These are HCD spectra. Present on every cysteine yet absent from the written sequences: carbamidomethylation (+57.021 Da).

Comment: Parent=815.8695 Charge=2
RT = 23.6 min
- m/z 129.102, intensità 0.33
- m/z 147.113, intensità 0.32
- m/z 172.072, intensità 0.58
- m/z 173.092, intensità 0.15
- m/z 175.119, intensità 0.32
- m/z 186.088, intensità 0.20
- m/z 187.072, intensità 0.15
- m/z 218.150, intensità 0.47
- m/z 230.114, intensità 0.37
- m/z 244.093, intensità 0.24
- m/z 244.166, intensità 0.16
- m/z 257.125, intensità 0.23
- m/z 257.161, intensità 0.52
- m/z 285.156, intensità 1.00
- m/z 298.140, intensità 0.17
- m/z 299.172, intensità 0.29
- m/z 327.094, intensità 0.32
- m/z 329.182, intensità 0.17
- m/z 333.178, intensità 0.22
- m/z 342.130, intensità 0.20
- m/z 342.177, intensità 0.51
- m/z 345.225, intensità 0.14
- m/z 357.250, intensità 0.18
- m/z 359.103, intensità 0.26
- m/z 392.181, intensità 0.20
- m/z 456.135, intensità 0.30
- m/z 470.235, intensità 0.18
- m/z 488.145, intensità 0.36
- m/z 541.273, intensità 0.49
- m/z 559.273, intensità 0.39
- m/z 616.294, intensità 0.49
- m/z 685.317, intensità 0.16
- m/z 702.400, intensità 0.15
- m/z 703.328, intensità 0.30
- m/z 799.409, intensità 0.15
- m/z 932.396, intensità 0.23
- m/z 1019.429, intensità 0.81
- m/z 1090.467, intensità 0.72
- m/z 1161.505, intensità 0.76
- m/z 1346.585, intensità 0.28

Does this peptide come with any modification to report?
Yes, the peptide is modified: carbamylation on the N-terminus.

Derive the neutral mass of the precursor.
1629.724 Da = 2 × (m/z − 1.00728).

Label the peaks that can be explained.
147.113 -> y1 +K; 218.150 -> y2 +A; 333.178 -> y3 +D; 559.273 -> y5 +PE; 616.294 -> y6 +G; 703.328 -> y7 +S; 932.396 -> y9 +DN; 1019.429 -> y10 +S; 1090.467 -> y11 +A; 1161.505 -> y12 +A; 1346.585 -> y14 +GQ; 172.072 -> b2 +[Carbamyl]-GA; 285.156 -> b3 +L; 342.177 -> b4 +G; 470.235 -> b5 +Q; 541.273 -> b6 +A; 129.102 -> y1-H2O; 685.317 -> y7-H2O; 257.161 -> a3; 186.088 -> internal GQ; 187.072 -> internal DA; 230.114 -> internal AAS; 257.125 -> internal GQA; 299.172 -> internal LGQ; 342.130 -> internal PED

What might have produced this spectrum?
[Carbamyl]-GALGQAASDNSGPEDAK (confidence 0.99)

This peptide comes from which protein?
BOS complex subunit NOMO2 (NOMO2, Q5JPE7), residues 1195 to 1211 (shared; other genes: 1).

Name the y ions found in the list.
y1, y2, y3, y5, y6, y7, y9, y10, y11, y12 and y14.